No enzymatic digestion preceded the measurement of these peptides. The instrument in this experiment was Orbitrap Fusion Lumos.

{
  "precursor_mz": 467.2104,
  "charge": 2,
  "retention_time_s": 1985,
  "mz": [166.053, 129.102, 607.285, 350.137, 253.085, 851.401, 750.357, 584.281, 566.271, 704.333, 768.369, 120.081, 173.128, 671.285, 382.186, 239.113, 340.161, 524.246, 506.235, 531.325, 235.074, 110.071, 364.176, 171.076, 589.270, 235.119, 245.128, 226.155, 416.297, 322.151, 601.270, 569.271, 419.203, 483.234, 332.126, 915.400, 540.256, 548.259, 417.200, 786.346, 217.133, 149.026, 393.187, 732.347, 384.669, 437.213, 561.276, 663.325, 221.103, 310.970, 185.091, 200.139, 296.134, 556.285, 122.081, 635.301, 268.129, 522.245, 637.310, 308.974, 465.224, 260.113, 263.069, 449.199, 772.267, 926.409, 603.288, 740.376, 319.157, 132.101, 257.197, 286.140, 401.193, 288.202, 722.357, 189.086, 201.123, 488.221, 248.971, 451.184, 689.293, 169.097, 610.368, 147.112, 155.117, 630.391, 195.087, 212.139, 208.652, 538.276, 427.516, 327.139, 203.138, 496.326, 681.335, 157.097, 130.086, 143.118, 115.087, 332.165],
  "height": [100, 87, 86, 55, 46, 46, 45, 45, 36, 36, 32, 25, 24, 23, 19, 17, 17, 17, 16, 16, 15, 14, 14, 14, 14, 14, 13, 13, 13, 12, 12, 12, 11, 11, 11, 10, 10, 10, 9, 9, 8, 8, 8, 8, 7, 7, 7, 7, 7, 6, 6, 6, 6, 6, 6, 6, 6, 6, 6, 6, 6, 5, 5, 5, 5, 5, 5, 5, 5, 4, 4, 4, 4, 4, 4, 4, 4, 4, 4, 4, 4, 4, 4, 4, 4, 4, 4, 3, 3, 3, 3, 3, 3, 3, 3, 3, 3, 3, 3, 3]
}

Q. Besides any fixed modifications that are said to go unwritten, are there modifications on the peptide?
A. Yes. Reportable: oxidation on M8.

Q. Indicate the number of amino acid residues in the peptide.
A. The peptide is 8 residues long.

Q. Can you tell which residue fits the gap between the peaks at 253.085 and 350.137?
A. The peaks are 97.052 apart, matching proline (P) with residue mass 97.053.

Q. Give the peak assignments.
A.
* 110.07 = imm H
* 120.08 = imm F
* 157.10 = PS-CO internal
* 166.05 = y1
* 185.09 = PS internal
* 189.09 = y2-CH4SO
* 217.13 = a2
* 221.10 = HT-H2O internal
* 235.07 = y2-H2O
* 235.12 = PH internal
* 239.11 = HT internal
* 245.13 = b2
* 253.09 = y2
* 286.14 = y3-CH4SO
* 322.15 = HTT-H2O internal
* 332.13 = y3-H2O
* 332.17 = b6-H2O++
* 340.16 = HTT internal
* 350.14 = y3
* 364.18 = b3-H2O
* 382.19 = b3
* 384.67 = y7-H2O++
* 437.21 = PHTT internal
* 451.18 = y4
* 465.22 = b4-H2O
* 483.23 = b4
* 556.29 = a5
* 566.27 = b5-H2O
* 584.28 = b5
* 663.33 = b6-H2O
* 671.29 = y6-H2O
* 681.34 = b6
* 689.29 = y6
* 740.38 = a7
* 750.36 = b7-H2O
* 768.37 = b7
* 786.35 = y7

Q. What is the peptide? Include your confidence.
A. FPHTTPSM(ox) [0.99]

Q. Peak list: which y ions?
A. y1, y2, y3, y4, y6 and y7.